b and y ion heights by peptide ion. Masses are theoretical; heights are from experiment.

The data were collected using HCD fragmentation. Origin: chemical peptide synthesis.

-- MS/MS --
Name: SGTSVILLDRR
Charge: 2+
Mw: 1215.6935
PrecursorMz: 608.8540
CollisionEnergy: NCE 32
Ion m/z | I [%] | Annotation
145.0608 | 3 | b2
175.1190 | 39 | y1
246.1084 | 9 | b3
331.2201 | 100 | y2
333.1405 | 7 | b4
336.7112 | 4 | y5 2+
393.2532 | 6 | y6 2+
432.2089 | 16 | b5
442.7874 | 5 | y7 2+
446.2470 | 6 | y3
486.3035 | 11 | y8 2+
536.8273 | 7 | y9 2+
545.2930 | 14 | b6
559.3311 | 6 | y4
565.3380 | 5 | y10 2+
658.3770 | 8 | b7
672.4152 | 10 | y5
771.4611 | 3 | b8
785.4992 | 9 | y6
884.5676 | 2 | y7
886.4880 | 10 | b9
971.5997 | 2 | y8
1042.5891 | 8 | b10

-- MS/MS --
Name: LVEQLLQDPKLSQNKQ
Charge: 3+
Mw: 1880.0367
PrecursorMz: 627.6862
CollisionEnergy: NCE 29
Ion m/z | I [%] | Annotation
147.0764 | 16 | y1
195.1108 | 3 | y3 2+
213.1598 | 100 | b2
275.1714 | 12 | y2
342.2024 | 15 | b3
389.2143 | 6 | y3
423.2456 | 2 | y7 2+
470.2609 | 31 | b4
471.7720 | 76 | y8 2+
517.2729 | 4 | y4
529.2855 | 12 | y9 2+
583.3450 | 15 | b5
593.3148 | 25 | y10 2+
604.3049 | 14 | y5
649.8568 | 53 | y11 2+
696.4291 | 4 | b6
706.3988 | 39 | y12 2+
717.3890 | 10 | y6
770.4281 | 25 | y13 2+
824.4876 | 1 | b7
834.9494 | 94 | y14 2+
845.4839 | 2 | y7
867.9911 | 1 | b15 2+
884.4836 | 15 | y15 2+
939.5146 | 4 | b8
942.5367 | 61 | y8
1057.5636 | 10 | y9
1185.6222 | 9 | y10
1298.7063 | 8 | y11
1411.7904 | 3 | y12

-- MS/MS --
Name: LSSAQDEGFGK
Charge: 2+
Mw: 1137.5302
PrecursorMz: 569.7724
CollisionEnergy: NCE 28
Ion m/z | I [%] | Annotation
147.1128 | 3 | y1
201.1234 | 39 | b2
204.1343 | 15 | y2
288.1554 | 4 | b3
351.2027 | 6 | y3
359.1925 | 1 | b4
390.6798 | 9 | y7 2+
408.2242 | 14 | y4
426.1983 | 5 | y8 2+
469.7143 | 10 | y9 2+
487.2511 | 2 | b5
513.2303 | 7 | y10 2+
537.2667 | 13 | y5
602.2780 | 1 | b6
652.2937 | 32 | y6
780.3522 | 39 | y7
851.3893 | 31 | y8
938.4214 | 100 | y9
1025.4534 | 61 | y10

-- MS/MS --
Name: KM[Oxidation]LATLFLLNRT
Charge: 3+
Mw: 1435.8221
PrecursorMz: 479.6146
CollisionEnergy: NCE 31
Ion m/z | I [%] | Annotation
252.1505 | 2 | y4 2+
276.1376 | 2 | b2
276.1666 | 3 | y2
308.6925 | 2 | y5 2+
389.2217 | 3 | b3
390.2096 | 40 | y3
460.2588 | 4 | b4
503.2936 | 100 | y4
561.3065 | 18 | b5
616.3777 | 64 | y5
659.3892 | 1 | b11 2+
674.3906 | 36 | b6
763.4461 | 26 | y6
821.4590 | 19 | b7
876.5302 | 1 | y7
934.5430 | 3 | b8

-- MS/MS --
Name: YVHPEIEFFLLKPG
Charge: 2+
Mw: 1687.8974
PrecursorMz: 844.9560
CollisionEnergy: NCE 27
Ion m/z | I [%] | Annotation
173.0921 | 47 | y2
301.1870 | 37 | y3
400.1979 | 100 | b3
414.2711 | 6 | y4
508.2478 | 9 | b8 2+
581.7820 | 19 | b9 2+
626.2933 | 4 | b5
638.3240 | 18 | b10 2+
713.8901 | 36 | y12 2+
739.3774 | 9 | b6
758.9136 | 6 | b12 2+
807.4399 | 6 | b13 2+
868.4199 | 10 | b7
1015.4883 | 26 | b8
1162.5568 | 54 | b9
1275.6409 | 87 | b10
1289.7140 | 60 | y11
1388.7249 | 100 | b11
1516.8198 | 11 | b12

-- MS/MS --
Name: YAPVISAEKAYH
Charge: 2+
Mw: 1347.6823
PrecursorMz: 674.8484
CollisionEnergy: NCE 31
Ion m/z | I [%] | Annotation
156.0768 | 15 | y1
235.1077 | 9 | b2
319.1401 | 2 | y2
332.1605 | 4 | b3
390.1772 | 3 | y3
431.2289 | 5 | b4
459.7376 | 12 | y8 2+
509.2718 | 4 | y9 2+
518.2722 | 4 | y4
557.7982 | 100 | y10 2+
593.3168 | 6 | y11 2+
647.3148 | 4 | y5
718.3519 | 6 | y6
805.3839 | 31 | y7
918.4680 | 30 | y8
959.5197 | 6 | b9
1017.5364 | 5 | y9
1030.5568 | 2 | b10
1114.5891 | 12 | y10
1193.6201 | 2 | b11

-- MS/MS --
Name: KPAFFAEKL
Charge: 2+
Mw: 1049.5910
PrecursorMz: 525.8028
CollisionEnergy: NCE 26
Ion m/z | I [%] | Annotation
132.1019 | 9 | y1
226.1550 | 14 | b2
260.1969 | 27 | y2
297.1921 | 6 | b3
389.2395 | 5 | y3
444.2605 | 10 | b4
460.2554 | 23 | b8 2+
461.7553 | 38 | y8 2+
591.3289 | 10 | b5
607.3450 | 9 | y5
662.3661 | 22 | b6
754.4134 | 11 | y6
791.4086 | 100 | b7
825.4505 | 24 | y7
919.5036 | 14 | b8
922.5033 | 73 | y8

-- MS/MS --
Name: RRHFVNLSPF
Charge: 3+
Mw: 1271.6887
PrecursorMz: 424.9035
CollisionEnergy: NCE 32
Ion m/z | I [%] | Annotation
166.0863 | 15 | y1
225.6378 | 2 | b3 2+
263.1390 | 86 | y2
299.1721 | 3 | b4 2+
313.2095 | 3 | b2
348.7063 | 6 | b5 2+
350.1711 | 1 | y3
405.7277 | 100 | b6 2+
450.2684 | 1 | b3
462.2697 | 39 | b7 2+
505.7858 | 51 | b8 2+
810.4482 | 3 | b6

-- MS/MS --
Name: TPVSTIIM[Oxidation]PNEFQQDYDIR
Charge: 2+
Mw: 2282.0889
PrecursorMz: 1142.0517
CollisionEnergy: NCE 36
Ion m/z | I [%] | Annotation
175.1190 | 20 | y1
199.1077 | 19 | b2
288.2030 | 100 | y2
298.1761 | 25 | b3
385.2082 | 15 | b4
403.2299 | 5 | y3
486.2558 | 8 | b5
566.2933 | 19 | y4
599.3399 | 6 | b6
681.3203 | 4 | y5
809.3788 | 4 | y6
937.4374 | 4 | y7
1084.5059 | 8 | y8
1213.5483 | 4 | y9
1327.5913 | 3 | y10
1424.6440 | 45 | y11
1571.6794 | 3 | y12

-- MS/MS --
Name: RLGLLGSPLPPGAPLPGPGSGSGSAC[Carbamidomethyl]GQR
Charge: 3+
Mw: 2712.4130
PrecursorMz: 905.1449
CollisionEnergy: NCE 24
Ion m/z | I [%] | Annotation
502.8162 | 3 | b10 2+
553.3820 | 1 | b5
560.7437 | 9 | y12 2+
579.8533 | 2 | b12 2+
589.2544 | 2 | y13 2+
615.3719 | 15 | b13 2+
637.7808 | 100 | y14 2+
663.8983 | 13 | b14 2+
697.4355 | 3 | b7
720.4403 | 10 | b15 2+
735.3203 | 2 | y7
742.8492 | 16 | y16 2+
768.9667 | 2 | b16 2+
778.3677 | 1 | y17 2+
797.4774 | 2 | b17 2+
822.3523 | 1 | y8
879.3737 | 4 | y9
903.9312 | 26 | y20 2+
907.5724 | 32 | b9
966.4058 | 2 | y10
1008.9996 | 1 | y22 2+
1120.4800 | 5 | y12
1158.6993 | 2 | b12
1177.5015 | 4 | y13
1229.7365 | 19 | b13
1274.5542 | 28 | y14
1439.8733 | 23 | b15
1484.6910 | 5 | y16
1593.9475 | 2 | b17

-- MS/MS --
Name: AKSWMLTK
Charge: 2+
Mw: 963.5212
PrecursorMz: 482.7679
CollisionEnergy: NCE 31
Ion m/z | I [%] | Annotation
147.1128 | 12 | y1
200.1394 | 22 | b2
248.1605 | 21 | y2
287.1714 | 4 | b3
361.2445 | 17 | y3
447.2493 | 16 | y7 2+
492.2850 | 16 | y4
604.2912 | 2 | b5
678.3643 | 15 | y5
717.3752 | 2 | b6
765.3964 | 100 | y6
818.4229 | 1 | b7
893.4913 | 3 | y7